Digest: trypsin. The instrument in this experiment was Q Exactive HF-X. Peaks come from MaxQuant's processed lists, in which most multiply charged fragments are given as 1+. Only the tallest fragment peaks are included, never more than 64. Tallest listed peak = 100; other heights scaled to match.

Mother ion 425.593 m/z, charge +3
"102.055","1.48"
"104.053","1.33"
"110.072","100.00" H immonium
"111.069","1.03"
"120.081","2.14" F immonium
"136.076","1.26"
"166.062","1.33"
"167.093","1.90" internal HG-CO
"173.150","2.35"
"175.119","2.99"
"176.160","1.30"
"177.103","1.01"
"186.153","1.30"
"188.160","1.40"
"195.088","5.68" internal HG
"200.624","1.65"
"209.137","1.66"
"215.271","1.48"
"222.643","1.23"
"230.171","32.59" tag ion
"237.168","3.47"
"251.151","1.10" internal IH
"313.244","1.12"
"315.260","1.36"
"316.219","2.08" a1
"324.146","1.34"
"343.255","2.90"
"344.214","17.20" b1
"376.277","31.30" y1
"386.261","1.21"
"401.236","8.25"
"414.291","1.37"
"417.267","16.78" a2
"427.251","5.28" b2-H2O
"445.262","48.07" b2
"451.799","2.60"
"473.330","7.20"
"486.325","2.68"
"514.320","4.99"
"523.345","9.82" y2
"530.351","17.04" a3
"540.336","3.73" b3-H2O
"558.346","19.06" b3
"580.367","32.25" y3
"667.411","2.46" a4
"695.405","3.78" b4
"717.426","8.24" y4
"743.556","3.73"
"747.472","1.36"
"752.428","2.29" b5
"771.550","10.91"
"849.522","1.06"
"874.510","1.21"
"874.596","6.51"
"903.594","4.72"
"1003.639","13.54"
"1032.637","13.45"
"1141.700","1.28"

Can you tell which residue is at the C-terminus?
Lysine (K).

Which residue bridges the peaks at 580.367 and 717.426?
The separation is 137.059, consistent with histidine (H) at residue mass 137.059.

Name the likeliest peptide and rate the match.
[TMT6plex]-NTIHGFK[TMT6plex] (0.99)

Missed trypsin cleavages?
Count: 0.

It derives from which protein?
Heat shock 70 kDa protein 4L (HSPA4L, O95757), residues 62 to 68.

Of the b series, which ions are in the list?
b1, b2, b3, b4 and b5.

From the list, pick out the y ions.
y1, y2, y3 and y4.